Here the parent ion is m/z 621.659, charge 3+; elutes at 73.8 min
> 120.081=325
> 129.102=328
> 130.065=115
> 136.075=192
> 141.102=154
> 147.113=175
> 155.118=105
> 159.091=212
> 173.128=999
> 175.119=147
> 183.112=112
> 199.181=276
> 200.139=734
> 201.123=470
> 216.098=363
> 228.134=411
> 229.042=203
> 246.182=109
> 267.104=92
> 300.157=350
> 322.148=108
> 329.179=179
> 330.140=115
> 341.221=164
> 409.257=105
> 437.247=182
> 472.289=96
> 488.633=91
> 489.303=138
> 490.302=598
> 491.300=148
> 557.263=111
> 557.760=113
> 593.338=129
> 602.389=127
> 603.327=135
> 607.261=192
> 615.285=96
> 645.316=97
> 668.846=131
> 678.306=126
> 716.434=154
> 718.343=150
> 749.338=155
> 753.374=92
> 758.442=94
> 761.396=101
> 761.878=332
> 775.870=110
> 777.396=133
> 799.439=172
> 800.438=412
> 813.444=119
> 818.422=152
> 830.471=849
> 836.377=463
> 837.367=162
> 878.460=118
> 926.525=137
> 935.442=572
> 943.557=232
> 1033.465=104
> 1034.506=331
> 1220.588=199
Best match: NLIWTNDKTTADPFVK
Chance of being right: 90%
Monoisotopic mass: 1861.9574 Da
Intensity explained: 28%
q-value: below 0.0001
Taxon: Homo sapiens
Stretches of unproven order: N1-L2, T5-K8, T9-D12, P13-F14
Explained peaks: imm F 120.081, y1-H2O 129.102, y1 147.113, imm W 159.091, a2 200.139, b2 228.134, y2 246.182, b3 341.221, y4-H2O 472.289, y4 490.302, y12 2+ 668.846, y13-NH3 2+ 753.374, y13 2+ 761.878, y14 2+ 818.422, y8 878.460
Probable co-eluting peptide: ADLINNLGTIAK, 2+, precursor 621.86. Ions: b3 300.157, y5 489.303, y6 602.389, y7 716.434, y8 830.471, y9 943.557

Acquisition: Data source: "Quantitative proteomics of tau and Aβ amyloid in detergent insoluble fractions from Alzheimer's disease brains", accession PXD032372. Organism: Homo sapiens. The sample: material: frontal cortex; clinical group: Alzheimer's disease. Digestion protease: trypsin. The fragmentation method was HCD, and the measurements were made on Orbitrap Eclipse.